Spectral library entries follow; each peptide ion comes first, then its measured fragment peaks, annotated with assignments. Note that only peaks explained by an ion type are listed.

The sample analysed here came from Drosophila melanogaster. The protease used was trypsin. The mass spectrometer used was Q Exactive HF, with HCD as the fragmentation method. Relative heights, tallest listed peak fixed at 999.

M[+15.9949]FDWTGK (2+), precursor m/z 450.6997
(74.0608 779) [T immonium];(84.0814 474) [K-NH3 immonium];(88.0398 92) [D immonium];
(120.0811 999) [F immonium];(129.1025 652) [y1-H2O];(130.0866 315) [y1-NH3];
(147.1129 418) [y1];(159.0919 233) [W immonium];(186.1236 134) [y2-H2O];
(204.1348 431) [y2];(231.1118 36) [b2-CH4SO];(267.1161 283) [a2];
(295.1114 49) [b2];(305.1820 338) [y3];(346.1391 84) [b3-CH4SO];
(410.1376 72) [b3];(418.6998 527) [parent-CH4SO++];(442.1877 44) [parent-NH3++];
(491.2607 214) [y4];(532.2188 41) [b4-CH4SO];(606.2878 193) [y5]
Assignment confidence: secure

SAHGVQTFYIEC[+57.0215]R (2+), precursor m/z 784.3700
(110.0717 901) [H immonium];(120.0807 29) [F immonium];(136.0758 33) [Y immonium];
(167.0931 29) [internal HG-CO];(175.1192 134) [y1];(195.0878 250) [internal HG];
(209.1029 49) [internal AH];(278.1246 395) [b3-H2O];(294.1548 103) [internal HGV];
(296.1356 401) [b3];(318.1229 32) [y2-NH3];(325.1612 27) [a4];
(335.1494 338) [y2];(353.1564 458) [b4];(422.2147 67) [internal HGVQ];
(424.2310 165) [a5];(434.2152 27) [b5-H2O];(452.2247 291) [b5];
(464.1917 101) [y3];(577.2749 102) [y4];(580.2844 75) [b6];
(663.3245 56) [b7-H2O];(681.3364 27) [b7];(696.3232 72) [y11-H2O++];
(696.8278 77) [y11-NH3++];(705.3351 518) [y11++];(740.3398 187) [y5];
(775.3656 30) [parent-H2O++];(828.4017 28) [b8];(887.4108 199) [y6];
(988.4573 381) [y7];(1098.5082 76) [y8-H2O];(1099.4857 132) [y8-NH3];
(1116.5144 640) [y8];(1215.5858 342) [y9];(1254.5908 27) [y10-H2O];
(1255.5846 57) [y10-NH3];(1272.6047 999) [y10]
Assignment confidence: secure

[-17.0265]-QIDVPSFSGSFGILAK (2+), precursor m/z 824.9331
(120.0809 266) [F immonium];(129.1020 50) [y1-H2O];(130.0860 113) [y1-NH3];
(147.1124 170) [y1];(157.0969 135) [internal PS-CO];(167.0812 67) [internal PS-H2O];
(185.0924 263) [internal PS];(197.1281 157) [a2];(201.1224 44) [y2-NH3];
(218.1493 133) [y2];(225.1226 229) [b2];(312.1528 37) [a3];
(314.1497 65) [internal PSF-H2O];(331.2327 159) [y3];(332.1588 100) [internal PSF];
(340.1505 404) [b3];(411.2233 259) [a4];(419.1893 51) [internal PSFS];
(439.2166 69) [b4];(501.3341 131) [y5];(596.8188 35) [y12-H2O++];
(605.8276 269) [y12++];(648.4102 47) [y6];(735.4302 42) [y7];
(792.4618 211) [y8];(879.4957 356) [y9];(1026.5574 304) [y10];
(1095.5847 50) [y11-H2O];(1113.5887 369) [y11];(1192.6239 44) [y12-H2O];
(1210.6442 999) [y12]
Assignment confidence: secure

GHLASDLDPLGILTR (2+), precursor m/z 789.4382
(110.0716 149) [H immonium];(158.0921 17) [y1-NH3];(167.0929 137) [a2];
(175.1190 82) [y1];(195.0878 941) [b2];(215.1389 24) [internal LT];
(290.1608 97) [b3-H2O];(308.1719 502) [b3];(379.2097 130) [b4];
(389.2496 64) [y3];(448.2288 21) [b5-H2O];(559.3605 17) [y5];
(581.2682 61) [b6];(694.3505 23) [b7];(769.4932 999) [y7];
(809.3782 57) [b8];(884.5215 93) [y8];(997.6016 127) [y9];
(1112.6344 96) [y10];(1199.6654 254) [y11];(1270.6996 406) [y12];
(1383.7842 236) [y13]
Assignment confidence: secure

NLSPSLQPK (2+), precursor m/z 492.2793
(70.0658 182) [P immonium];(84.0443 42) [Q-NH3 immonium];(84.0810 60) [K-NH3 immonium];
(86.0970 458) [L/I immonium];(87.0557 23) [a1];(129.1018 72) [y1-H2O];
(147.1124 52) [y1];(157.0967 42) [internal SP-CO];(167.0814 18) [internal SP-H2O];
(173.1281 16) [internal LS-CO];(183.1125 212) [internal LS-H2O];(185.0922 84) [internal SP];
(200.1392 999) [a2];(201.1224 78) [internal LS];(211.1073 231) [b2-NH3];
(226.1550 62) [y2-H2O];(228.1339 622) [b2];(244.1654 265) [y2];
(280.1644 48) [internal LSP-H2O];(297.1531 23) [b3-H2O];(298.1392 51) [b3-NH3];
(298.1763 59) [internal LSP];(315.1653 75) [b3];(329.1804 16) [internal SLQ];
(335.1990 215) [y6++];(354.2119 63) [y3-H2O];(355.1970 94) [y3-NH3];
(369.7086 46) [y7-H2O++];(372.2231 59) [y3];(385.2073 22) [internal LSPS];
(426.2345 229) [internal PSLQ];(485.3057 49) [y4];(572.3375 85) [y5];
(669.3925 490) [y6];(738.4113 18) [y7-H2O];(756.4246 399) [y7]
Assignment confidence: secure